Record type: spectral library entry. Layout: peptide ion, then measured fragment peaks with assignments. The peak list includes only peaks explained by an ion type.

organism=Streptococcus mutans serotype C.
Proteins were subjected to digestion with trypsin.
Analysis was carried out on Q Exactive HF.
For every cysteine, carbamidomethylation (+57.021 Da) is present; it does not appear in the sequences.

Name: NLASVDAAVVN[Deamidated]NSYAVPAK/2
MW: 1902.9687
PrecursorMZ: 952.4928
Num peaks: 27
141.102 5 internal-PA-CO
147.113 17 y1
169.097 4 internal-PA
187.107 3 internal-SV
200.139 44 a2
211.108 7 b2-NH3
218.150 11 y2
228.133 52 b2
258.109 3 internal-DAA
282.145 6 b3-NH3
299.170 29 b3
315.202 100 y3
368.191 24 b4-H2O
373.170 4 internal-ASVD
386.203 11 b4
414.270 14 y4
467.260 5 b5-H2O
485.306 5 y5
653.325 5 b7-H2O
725.349 4 b8-NH3
849.439 10 y8
964.467 17 y9
1063.542 29 y10
1162.608 21 y11
1233.644 14 y12
1304.686 6 y13
1419.711 13 y14
Assignment confidence: 95%
Other candidates: NLASVDAAVVNN[Deamidated]SYAVPAK [5%]